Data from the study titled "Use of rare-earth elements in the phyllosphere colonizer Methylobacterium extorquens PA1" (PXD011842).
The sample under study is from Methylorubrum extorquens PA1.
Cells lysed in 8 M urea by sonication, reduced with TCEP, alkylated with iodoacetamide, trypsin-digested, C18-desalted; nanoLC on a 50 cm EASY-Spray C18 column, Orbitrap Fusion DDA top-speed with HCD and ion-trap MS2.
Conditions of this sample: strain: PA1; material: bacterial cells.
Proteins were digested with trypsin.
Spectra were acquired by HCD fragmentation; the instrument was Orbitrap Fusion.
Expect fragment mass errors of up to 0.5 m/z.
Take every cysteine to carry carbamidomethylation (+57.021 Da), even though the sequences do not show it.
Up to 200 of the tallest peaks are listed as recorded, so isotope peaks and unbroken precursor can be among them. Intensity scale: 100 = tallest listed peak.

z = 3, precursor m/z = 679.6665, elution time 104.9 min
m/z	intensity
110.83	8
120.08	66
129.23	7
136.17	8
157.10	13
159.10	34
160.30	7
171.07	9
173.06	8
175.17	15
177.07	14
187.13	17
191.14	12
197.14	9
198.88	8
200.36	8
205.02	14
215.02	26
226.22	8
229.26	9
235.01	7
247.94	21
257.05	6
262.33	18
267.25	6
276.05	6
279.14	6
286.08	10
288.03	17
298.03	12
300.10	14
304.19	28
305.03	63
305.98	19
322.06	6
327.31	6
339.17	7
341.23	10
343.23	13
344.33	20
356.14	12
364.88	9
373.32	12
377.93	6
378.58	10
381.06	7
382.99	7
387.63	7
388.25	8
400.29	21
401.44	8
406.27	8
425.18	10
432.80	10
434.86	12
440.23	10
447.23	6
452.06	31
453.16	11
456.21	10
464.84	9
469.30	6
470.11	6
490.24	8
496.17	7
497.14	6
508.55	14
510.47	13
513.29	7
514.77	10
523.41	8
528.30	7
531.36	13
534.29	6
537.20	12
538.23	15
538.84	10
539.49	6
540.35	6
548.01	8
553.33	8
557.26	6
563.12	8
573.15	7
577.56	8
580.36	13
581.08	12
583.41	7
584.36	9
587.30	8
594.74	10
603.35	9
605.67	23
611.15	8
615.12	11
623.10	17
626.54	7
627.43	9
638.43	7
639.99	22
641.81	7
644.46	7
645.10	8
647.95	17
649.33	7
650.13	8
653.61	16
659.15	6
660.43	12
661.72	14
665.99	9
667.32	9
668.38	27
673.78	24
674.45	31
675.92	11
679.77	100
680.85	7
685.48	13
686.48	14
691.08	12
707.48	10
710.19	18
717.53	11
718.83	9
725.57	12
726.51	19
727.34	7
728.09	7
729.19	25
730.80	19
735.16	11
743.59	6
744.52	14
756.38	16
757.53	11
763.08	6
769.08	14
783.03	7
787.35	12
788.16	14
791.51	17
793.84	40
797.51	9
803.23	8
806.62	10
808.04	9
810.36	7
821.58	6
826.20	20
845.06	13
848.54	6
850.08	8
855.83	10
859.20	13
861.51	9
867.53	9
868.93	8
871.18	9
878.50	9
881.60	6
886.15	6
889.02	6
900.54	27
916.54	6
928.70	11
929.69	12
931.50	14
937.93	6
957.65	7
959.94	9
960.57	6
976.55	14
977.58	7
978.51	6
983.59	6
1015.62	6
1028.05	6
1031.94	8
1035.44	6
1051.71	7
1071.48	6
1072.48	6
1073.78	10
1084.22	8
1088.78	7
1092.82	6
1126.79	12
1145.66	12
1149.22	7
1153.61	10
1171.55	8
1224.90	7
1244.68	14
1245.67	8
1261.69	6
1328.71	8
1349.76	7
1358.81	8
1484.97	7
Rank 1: (carb)-GFGFVELGDGSGDAFLHIR, probability 0.90
Modifications: carbamylation on the N-terminus
Elemental formula: C92H133N25O28
Monoisotopic mass: 2035.9752 Da
Precursor mass error: +1.2 ppm
Matched intensity: 14%
Backbone bonds with an ion: 8 of 18
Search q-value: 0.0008
Precursor neutral mass: 2035.978 Da
Order taken from the database: G1-F2, V5-D13, A14-F15
Annotated peaks:
120.08	immonium F
175.17	y1
247.94	b2
288.03	y2
305.03	b3
425.18	y3
452.06	b4
453.16	b4 isotope
538.23	y4
673.78	parent-H2O+++
756.38	y6
793.84	y15++